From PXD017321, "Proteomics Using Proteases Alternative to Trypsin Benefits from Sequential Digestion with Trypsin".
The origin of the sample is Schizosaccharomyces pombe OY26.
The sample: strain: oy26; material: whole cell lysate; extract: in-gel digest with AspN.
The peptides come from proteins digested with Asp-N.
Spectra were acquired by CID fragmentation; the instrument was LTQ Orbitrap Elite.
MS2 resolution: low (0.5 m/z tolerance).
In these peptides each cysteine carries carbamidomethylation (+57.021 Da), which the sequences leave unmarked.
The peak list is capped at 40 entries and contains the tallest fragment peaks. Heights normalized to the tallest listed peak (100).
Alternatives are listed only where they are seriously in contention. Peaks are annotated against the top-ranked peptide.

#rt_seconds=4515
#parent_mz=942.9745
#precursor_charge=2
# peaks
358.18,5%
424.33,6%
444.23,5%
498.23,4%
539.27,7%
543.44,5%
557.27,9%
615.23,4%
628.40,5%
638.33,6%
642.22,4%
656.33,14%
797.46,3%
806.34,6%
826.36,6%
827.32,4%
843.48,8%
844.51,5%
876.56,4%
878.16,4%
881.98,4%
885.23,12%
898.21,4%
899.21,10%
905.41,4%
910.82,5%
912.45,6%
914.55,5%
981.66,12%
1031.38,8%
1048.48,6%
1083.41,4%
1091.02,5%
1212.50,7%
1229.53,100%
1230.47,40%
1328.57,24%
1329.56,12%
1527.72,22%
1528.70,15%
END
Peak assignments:
1229.53 → y11
1230.47 → y11 iso1
1328.57 → y12
1527.72 → b15
1528.70 → b15 iso1
656.33 → b7
1329.56 → y12 iso1
885.23 → y17++
557.27 → b6
1031.38 → y9
843.48 → y7
1212.50 → y11-NH3
539.27 → b6-H2O
638.33 → b7-H2O
806.34 → y15++
844.51 → y7 iso1
358.18 → y3
444.23 → b5
628.40 → a7
615.23 → y11++
642.22 → y5
876.56 → y17-H2O++
797.46 → y15-H2O++
Top candidate: DSALGIVPTSTSNRQPNQ
Certainty: 0.99
Modifications: none; Calculated mass: 1883.9337 Da; Matched intensity: 78%; Bond coverage: 9 of 17; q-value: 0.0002; Order not shown by the fragments: S2-A3, L4-G5, P8-T9, S10-T11, S12-N13, R14-Q15, P16-Q18